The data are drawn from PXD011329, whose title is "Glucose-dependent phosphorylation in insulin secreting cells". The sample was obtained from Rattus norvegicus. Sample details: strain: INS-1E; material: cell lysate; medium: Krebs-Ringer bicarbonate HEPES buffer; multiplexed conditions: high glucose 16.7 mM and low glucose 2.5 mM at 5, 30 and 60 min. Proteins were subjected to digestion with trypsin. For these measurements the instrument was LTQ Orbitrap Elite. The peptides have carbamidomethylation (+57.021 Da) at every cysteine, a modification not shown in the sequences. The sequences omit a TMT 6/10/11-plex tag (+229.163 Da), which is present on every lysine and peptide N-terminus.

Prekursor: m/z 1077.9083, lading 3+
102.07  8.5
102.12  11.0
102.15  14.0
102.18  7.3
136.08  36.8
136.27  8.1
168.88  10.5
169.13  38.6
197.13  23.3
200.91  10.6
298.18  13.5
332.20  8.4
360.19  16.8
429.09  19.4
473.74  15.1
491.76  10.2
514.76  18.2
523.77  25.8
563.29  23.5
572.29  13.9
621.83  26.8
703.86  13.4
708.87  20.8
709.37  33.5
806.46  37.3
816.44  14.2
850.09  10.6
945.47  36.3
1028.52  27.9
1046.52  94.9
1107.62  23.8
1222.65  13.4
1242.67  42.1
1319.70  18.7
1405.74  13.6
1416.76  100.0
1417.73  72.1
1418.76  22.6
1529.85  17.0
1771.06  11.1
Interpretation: TVEEGAETPVYLALLPPDATEPHGQLVR (confidence 0.60)
Ions assigned:
  136.08 immonium Y
  298.18 internal-TPV
  360.19 internal-PVY
  708.87 y13^2
  806.46 y7
  945.47 b7
  1028.52 b8-18
  1046.52 b8